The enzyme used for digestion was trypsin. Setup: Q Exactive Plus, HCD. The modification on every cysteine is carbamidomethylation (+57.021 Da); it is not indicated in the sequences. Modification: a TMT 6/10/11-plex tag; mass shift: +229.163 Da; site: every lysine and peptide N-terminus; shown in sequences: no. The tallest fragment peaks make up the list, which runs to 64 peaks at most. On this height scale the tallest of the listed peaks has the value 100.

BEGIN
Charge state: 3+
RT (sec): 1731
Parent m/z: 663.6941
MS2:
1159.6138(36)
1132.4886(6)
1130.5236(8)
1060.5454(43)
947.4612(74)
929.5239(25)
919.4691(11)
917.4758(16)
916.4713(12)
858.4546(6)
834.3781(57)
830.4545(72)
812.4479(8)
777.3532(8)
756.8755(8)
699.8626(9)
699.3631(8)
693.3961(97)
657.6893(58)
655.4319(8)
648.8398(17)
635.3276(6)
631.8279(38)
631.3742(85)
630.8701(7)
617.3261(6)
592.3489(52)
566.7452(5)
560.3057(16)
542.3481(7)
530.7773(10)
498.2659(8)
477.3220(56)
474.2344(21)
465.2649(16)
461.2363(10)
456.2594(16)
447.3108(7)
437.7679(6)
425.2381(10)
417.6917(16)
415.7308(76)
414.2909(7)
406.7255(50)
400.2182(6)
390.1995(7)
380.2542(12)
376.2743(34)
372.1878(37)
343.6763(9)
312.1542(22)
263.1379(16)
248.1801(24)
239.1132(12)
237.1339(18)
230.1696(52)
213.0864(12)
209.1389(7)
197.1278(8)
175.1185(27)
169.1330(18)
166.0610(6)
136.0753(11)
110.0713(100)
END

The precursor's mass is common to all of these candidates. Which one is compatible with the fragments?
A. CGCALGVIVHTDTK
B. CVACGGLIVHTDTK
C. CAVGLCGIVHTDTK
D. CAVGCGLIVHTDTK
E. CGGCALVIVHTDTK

Candidate D: CAVGCGLIVHTDTK. Matched b and y ions per candidate: 15 for A, 18 for B, 18 for C, 20 for D and 15 for E.

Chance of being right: 99%
Fragment ions: {"y1": 376.27, "y2": 477.32, "y3": 592.35, "y4": 693.40, "y5": 830.45, "y5++": 415.73, "y6": 929.52, "y6++": 465.26, "b1": 390.20, "b2": 461.24, "b3": 560.31, "b4": 617.33, "b5": 777.35, "b6": 834.38, "b7": 947.46, "b8": 1060.55, "b9": 1159.61, "b10++": 648.84, "b11++": 699.36, "b12++": 756.88, "y5-H2O": 812.45, "y5-H2O++": 406.73, "y6-H2O++": 456.26, "a7": 919.47, "p-H2O+++": 657.69, "internal-VH-CO": 209.14, "internal-VH": 237.13, "internal-HT": 239.11, "Imm-H": 110.07, "tag ion": 230.17, "b11++ iso1": 699.86}